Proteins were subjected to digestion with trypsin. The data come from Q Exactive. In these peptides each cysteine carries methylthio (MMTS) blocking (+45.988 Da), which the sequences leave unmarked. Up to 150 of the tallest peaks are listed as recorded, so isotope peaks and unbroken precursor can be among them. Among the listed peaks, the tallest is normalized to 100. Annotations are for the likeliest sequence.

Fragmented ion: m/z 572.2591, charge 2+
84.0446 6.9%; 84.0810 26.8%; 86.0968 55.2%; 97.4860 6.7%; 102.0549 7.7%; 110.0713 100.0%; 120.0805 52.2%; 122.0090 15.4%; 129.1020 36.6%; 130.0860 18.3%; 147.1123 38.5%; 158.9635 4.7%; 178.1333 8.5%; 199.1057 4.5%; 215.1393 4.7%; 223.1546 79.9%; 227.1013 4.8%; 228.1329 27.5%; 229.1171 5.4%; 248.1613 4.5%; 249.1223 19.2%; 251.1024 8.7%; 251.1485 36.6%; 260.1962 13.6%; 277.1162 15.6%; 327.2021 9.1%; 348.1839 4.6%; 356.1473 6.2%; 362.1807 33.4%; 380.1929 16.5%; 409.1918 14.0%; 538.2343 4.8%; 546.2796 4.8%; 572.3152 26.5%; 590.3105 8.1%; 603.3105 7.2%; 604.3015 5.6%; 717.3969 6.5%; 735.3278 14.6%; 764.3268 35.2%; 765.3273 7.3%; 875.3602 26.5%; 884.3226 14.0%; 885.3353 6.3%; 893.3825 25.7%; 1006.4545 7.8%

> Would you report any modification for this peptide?
Modifications to report: none.

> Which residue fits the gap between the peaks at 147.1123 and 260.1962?
Difference 113.0839, in line with leucine or isoleucine (L/I) (residue mass 113.0841).

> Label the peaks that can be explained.
147.1123 y1 +K; 260.1962 y2 +L; 409.1918 y3 +C; 538.2343 y4 +E; 764.3268 y6 +PE; 1006.4545 y8 +IE; 251.1485 b2 +HI; 380.1929 b3 +E; 735.3278 b6 +PEE; 884.3226 b7 +C; 129.1020 y1-H2O; 130.0860 y1-NH3; 875.3602 y7-H2O; 362.1807 b3-H2O; 223.1546 a2; 199.1057 internal EP-CO; 227.1013 internal EP; 84.0446 immonium E-H2O; 84.0810 immonium K-NH3; 86.0968 immonium L/I; 102.0549 immonium E; 110.0713 immonium H; 765.3273 y6 M+1

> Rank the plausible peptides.
HIEPEECLK (90%)

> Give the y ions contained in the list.
y1, y2, y3, y4, y6 and y8.

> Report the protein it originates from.
Adenine deaminase (AAH1, P53909), residues 146 to 154.

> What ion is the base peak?
m/z 110.0713 is labelled immonium H, which refers to the immonium ion of histidine.